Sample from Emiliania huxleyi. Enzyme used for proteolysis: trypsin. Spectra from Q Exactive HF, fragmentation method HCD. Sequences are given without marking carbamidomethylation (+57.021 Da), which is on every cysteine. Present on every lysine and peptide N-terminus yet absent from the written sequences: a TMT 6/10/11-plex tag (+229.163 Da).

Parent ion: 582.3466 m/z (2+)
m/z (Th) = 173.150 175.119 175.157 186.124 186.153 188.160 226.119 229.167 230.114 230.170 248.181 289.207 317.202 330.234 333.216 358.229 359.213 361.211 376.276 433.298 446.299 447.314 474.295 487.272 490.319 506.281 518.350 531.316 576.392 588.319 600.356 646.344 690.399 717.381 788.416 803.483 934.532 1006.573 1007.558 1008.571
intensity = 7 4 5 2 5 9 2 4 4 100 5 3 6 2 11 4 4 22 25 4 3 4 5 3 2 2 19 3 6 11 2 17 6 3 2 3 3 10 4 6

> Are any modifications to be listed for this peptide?
No, none.

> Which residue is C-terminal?
Lysine, K.

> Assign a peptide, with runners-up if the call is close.
1. MIGDAAK	99%

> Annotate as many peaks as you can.
whole tag 230.170, a1 333.216, b1 361.211, y1 376.276, a2 446.299, y2 447.314, b2 474.295, y3 518.350, b3 531.316, b4 646.344, y5 690.399, b5 717.381, b6 788.416, y6 803.483

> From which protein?
Heat shock protein 70 (EMIHUDRAFT_441734, R1DD63), residues 55 to 61; the same sequence is also encoded elsewhere (other genes: 1).

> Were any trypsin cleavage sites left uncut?
Missed sites: 0.